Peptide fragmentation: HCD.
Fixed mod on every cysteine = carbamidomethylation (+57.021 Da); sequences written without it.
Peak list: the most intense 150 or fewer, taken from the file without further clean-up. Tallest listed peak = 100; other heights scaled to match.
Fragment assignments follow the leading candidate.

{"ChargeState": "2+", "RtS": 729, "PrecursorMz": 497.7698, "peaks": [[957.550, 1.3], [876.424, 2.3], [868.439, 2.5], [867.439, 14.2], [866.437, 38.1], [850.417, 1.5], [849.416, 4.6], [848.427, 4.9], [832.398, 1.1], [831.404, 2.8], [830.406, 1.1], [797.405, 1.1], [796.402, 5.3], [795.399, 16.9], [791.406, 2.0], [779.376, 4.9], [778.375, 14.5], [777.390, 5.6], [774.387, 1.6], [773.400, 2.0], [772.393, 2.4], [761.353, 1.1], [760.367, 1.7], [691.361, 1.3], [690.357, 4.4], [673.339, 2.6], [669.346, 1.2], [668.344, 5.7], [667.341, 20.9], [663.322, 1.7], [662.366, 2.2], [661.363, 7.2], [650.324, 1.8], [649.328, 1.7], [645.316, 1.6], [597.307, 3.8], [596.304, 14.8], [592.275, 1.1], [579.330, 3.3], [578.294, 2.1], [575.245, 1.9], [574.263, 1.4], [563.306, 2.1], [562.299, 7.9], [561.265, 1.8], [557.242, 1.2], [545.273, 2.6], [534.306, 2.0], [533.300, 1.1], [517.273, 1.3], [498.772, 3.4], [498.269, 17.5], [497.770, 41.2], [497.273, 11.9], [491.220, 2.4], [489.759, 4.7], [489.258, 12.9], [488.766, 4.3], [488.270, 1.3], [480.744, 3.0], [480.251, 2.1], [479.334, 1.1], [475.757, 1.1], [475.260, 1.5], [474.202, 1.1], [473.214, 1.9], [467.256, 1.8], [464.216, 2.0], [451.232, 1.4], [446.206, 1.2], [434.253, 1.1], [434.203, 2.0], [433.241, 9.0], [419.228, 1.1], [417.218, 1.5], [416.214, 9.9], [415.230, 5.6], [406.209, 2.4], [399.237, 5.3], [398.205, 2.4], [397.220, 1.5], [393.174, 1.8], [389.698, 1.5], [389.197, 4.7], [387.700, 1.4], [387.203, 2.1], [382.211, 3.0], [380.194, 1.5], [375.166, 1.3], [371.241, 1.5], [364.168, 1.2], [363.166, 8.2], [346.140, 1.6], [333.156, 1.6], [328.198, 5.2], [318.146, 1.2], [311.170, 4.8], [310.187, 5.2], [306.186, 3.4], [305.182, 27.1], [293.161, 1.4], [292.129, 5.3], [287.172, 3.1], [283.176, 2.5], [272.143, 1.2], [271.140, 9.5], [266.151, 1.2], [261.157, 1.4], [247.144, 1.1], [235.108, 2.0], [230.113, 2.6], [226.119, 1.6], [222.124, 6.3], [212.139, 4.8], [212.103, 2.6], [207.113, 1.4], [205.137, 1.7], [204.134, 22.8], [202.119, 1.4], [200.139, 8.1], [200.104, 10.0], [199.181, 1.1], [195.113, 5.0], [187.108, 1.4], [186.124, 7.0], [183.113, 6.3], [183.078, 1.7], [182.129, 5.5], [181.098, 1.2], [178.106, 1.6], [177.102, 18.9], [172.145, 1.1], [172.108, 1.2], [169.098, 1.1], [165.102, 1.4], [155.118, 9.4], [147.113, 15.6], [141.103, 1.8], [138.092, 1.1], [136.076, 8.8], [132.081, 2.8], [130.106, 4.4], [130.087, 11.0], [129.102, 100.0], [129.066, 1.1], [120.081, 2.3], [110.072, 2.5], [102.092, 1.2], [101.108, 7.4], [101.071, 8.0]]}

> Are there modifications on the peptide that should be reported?
The answer is no.

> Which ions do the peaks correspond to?
y1-H2O = 129.102 | prec²⁺ = 497.770 | y8 = 866.437 | y3 = 305.182 | y2 = 204.134 | y6 = 667.341 | prec²⁺ 13C = 498.269 | y7 = 795.399 | y1 = 147.113 | y5 = 596.304 | y7-NH3 = 778.375 | y8 13C = 867.439 | prec-NH3²⁺ = 489.258 | y1-NH3 = 130.087 | internal-AQ = 200.104 | y4-NH3 = 416.214 | internal-AQA = 271.140 | y4 = 433.241 | immonium Y = 136.076 | internal-QAY = 363.166 | b2 = 200.139 | immonium Q = 101.071 | b5 = 562.299 | a1 = 101.108 | y2-H2O = 186.124 | b2-NH3 = 183.113 | y6 13C = 668.344 | y7-H2O = 777.390 | y4-H2O = 415.230 | b2-H2O = 182.129 | internal-YQ = 292.129 | b4 = 399.237 | y7 13C = 796.402 | b3-H2O = 310.187 | b3 = 328.198 | b8 = 848.427 | y7-NH3 13C = 779.376 | b3-NH3 = 311.170 | y7-H2O²⁺ = 389.197 | prec-NH3²⁺ 13C = 489.759 | y8-NH3 = 849.416 | b6 = 690.357 | y1-H2O 13C = 130.106 | prec-H2O²⁺ = 488.766 | y5 13C = 597.307 | y3 13C = 306.186 | prec²⁺ 13C2 = 498.772 | y3-H2O = 287.172 | b4-NH3 = 382.211 | b8-NH3 = 831.404 | internal-QT-H2O = 212.103 | internal-QT = 230.113 | b5-NH3 = 545.273 | y8 13C2 = 868.439 | y7²⁺ = 398.205 | a6 = 662.366 | b7-H2O²⁺ = 387.203 | y5-H2O = 578.294 | b5 13C = 563.306 | internal-AYQT = 464.216 | internal-AQAY = 434.203 | a5 = 534.306 | b7 = 791.406 | internal-AY = 235.108 | internal-YQT = 393.174 | y6-H2O = 649.328 | y2 13C = 205.137 | y4-NH3 13C = 417.218 | a4 = 371.241 | y8-NH3 13C = 850.417 | y7-H2O²⁺ 13C = 389.698 | y2-NH3 = 187.108 | internal-QT-CO = 202.119 | internal-AY-CO = 207.113 | internal-YQT-H2O = 375.166 | b6 13C = 691.361 | y6 13C2 = 669.346 | internal-QAY 13C = 364.168 | internal-AQA 13C = 272.143 | internal-AQ-CO = 172.108 | a2 = 172.145 | y7 13C2 = 797.405

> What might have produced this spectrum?
KAQAYQTGK (99%)

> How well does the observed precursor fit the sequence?
Referenced to the computed m/z of 497.7694, the error is +0.7 ppm.

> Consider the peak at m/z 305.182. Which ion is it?
Peak m/z 305.182 -> y3: the last 3 residues (TGK), charge 1+.

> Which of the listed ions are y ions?
y1, y2, y3, y4, y5, y6, y7 and y8.

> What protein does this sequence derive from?
Putative endoplasmin-like protein (HSP90B2P, Q58FF3), residues 302 to 310; it is shared, with other genes numbering 1.